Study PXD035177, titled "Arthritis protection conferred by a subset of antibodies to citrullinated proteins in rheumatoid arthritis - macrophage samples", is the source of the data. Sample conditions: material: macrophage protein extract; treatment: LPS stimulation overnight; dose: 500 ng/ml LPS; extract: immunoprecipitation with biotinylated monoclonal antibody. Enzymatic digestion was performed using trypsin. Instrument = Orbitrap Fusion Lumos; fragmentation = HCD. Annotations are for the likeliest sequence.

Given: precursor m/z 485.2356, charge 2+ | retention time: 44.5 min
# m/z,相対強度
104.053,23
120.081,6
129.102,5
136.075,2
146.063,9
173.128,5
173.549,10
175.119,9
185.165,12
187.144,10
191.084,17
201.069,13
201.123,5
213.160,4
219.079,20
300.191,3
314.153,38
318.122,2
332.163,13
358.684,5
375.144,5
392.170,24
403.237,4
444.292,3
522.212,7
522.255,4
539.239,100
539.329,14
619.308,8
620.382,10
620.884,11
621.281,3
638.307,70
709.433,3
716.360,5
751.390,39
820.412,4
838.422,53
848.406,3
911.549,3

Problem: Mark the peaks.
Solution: 175.12 y(1), 392.17 y(3), 539.24 y(4), 638.31 y(5), 751.39 y(6), 838.42 y(7), 219.08 b(2), 332.16 b(3), 318.12 y(2)-17, 375.14 y(3)-17, 522.21 y(4)-17, 621.28 y(5)-17, 820.41 y(7)-18, 201.07 b(2)-18, 314.15 b(3)-18, 191.08 a(2), 173.13 int(SL-28), 185.17 int(LV-28), 201.12 int(SL), 213.16 int(LV), 300.19 int(SLV), 104.05 imm(M), 120.08 imm(F)

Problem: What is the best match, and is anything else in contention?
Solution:
  MSLVFGC(+57.02)R (confident)

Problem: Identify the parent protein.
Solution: Nitric oxide synthase, inducible (Nos2, P29477), residues 1004 to 1011.

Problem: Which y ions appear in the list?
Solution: y1, y3, y4, y5, y6 and y7.

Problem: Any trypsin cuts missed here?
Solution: No.

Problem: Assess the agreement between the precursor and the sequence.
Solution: m/z calculated: 485.2359. Resulting error: -0.6 ppm.